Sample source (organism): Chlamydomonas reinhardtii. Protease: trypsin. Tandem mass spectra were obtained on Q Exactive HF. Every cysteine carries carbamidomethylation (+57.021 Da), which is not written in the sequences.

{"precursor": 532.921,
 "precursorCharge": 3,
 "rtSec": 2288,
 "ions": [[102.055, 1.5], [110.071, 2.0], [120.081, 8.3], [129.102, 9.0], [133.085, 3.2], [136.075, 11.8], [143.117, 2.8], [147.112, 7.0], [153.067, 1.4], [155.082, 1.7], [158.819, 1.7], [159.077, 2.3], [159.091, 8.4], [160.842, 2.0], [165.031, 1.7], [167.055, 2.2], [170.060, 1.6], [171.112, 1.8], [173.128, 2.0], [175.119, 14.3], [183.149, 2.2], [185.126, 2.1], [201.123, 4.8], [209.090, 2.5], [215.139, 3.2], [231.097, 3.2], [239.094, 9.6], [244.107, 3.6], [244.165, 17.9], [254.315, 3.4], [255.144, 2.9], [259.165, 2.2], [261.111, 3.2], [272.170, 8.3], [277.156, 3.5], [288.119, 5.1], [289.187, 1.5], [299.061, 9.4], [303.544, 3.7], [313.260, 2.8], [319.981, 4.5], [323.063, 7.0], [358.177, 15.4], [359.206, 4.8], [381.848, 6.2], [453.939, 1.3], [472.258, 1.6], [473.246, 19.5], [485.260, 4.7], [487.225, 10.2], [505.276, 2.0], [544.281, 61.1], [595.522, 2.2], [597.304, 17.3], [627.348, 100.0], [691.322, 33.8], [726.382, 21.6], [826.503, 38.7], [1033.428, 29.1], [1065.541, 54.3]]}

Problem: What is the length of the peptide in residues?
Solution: A total of 14 residues.

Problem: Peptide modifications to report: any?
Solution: Affirmative: oxidation on M9.

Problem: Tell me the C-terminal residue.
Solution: Arginine, symbol R.

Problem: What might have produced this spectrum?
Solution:
1. LGWTADYVM[Oxidation]ANSPR (99%)

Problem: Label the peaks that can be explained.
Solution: 175.12 is y1+, 272.17 is y2+, 359.21 is y3+, 473.25 is y4+, 544.28 is y5+, 691.32 is y6+, 171.11 is b2+, 255.14 is y2-NH3+, 143.12 is a2+, 288.12 is int TAD, 136.08 is Imm-Y, 159.09 is Imm-W